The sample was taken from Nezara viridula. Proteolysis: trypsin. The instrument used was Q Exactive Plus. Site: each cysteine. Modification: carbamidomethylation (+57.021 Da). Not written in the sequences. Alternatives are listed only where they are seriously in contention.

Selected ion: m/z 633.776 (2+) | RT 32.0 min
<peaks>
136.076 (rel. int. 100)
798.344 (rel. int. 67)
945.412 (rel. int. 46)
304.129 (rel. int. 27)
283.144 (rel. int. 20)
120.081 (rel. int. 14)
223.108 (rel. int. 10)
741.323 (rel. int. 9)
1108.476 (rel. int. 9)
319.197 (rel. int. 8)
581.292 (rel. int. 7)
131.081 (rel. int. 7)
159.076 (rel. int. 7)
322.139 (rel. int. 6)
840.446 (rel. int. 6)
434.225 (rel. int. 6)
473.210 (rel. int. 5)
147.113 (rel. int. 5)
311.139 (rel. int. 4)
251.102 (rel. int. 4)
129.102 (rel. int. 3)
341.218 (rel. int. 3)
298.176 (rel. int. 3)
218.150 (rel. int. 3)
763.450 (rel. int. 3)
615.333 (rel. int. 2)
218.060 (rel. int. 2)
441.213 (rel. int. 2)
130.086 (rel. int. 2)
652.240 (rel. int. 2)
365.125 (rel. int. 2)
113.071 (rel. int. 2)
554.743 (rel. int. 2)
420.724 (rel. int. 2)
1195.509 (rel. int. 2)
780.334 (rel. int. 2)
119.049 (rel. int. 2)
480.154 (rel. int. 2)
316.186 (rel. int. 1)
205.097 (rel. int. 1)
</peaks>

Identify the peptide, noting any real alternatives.
ASYFGCFDTAK [99%]

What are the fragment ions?
ion	m/z
y1	147.113
y2	218.150
y3	319.197
y4	434.225
y5	581.292
y6	741.323
y7	798.344
y8	945.412
y8++	473.210
y9	1108.476
y9++	554.743
y10	1195.509
b2	159.076
b3	322.139
y1-H2O	129.102
y1-NH3	130.086
y7-H2O	780.334
b3-H2O	304.129
a2	131.081
internal-FG	205.097
internal-GC	218.060
internal-SY-CO	223.108
internal-SY	251.102
internal-YF-CO	283.144
internal-YF	311.139
internal-FGC	365.125
internal-GCFD	480.154
imm. F	120.081
imm. Y	136.076

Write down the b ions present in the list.
b2 and b3.

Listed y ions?
y1, y2, y3, y4, y5, y6, y7, y8, y9 and y10.

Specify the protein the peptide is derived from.
ADP/ATP translocase (NEZAVI_LOCUS5503, A0A9P0EEV0), residues 192 to 202.